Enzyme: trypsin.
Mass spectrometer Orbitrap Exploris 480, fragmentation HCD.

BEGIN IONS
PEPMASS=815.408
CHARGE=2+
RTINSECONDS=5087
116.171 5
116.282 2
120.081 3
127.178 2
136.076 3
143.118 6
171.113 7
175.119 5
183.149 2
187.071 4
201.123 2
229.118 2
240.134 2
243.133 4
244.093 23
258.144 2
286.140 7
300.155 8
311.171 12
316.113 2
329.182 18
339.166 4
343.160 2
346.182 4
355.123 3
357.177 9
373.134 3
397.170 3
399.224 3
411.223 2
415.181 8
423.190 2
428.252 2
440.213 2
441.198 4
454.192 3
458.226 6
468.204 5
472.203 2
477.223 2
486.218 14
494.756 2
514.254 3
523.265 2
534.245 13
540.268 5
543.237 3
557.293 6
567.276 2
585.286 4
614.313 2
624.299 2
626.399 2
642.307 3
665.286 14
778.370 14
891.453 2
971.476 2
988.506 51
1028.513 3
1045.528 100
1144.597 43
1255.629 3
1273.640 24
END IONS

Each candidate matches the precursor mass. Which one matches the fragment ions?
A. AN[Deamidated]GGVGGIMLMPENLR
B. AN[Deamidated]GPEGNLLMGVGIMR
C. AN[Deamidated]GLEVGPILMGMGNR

Best fit: C

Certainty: firm, 98%
Annotated peaks:
* 143.118 = internal GL-CO
* 171.113 = internal GL
* 175.119 = y1
* 187.071 = b2
* 201.123 = internal EV-CO
* 229.118 = internal EV
* 243.133 = internal LE
* 244.093 = b3
* 286.140 = internal N[Deamidated]GL
* 300.155 = internal GLE
* 329.182 = a4
* 339.166 = b4-H2O
* 346.182 = y3
* 357.177 = b4
* 399.224 = internal GLEV
* 415.181 = internal N[Deamidated]GLE
* 458.226 = a5
* 468.204 = b5-H2O
* 477.223 = y4
* 486.218 = b5
* 494.756 = y9^2
* 523.265 = y10^2
* 534.245 = y5
* 557.293 = a6
* 567.276 = b6-H2O
* 585.286 = b6
* 614.313 = a7
* 624.299 = b7-H2O
* 642.307 = b7
* 665.286 = y6
* 778.370 = y7
* 891.453 = y8
* 971.476 = y9-NH3
* 988.506 = y9
* 1045.528 = y10
* 1144.597 = y11
* 1255.629 = y12-H2O
* 1273.640 = y12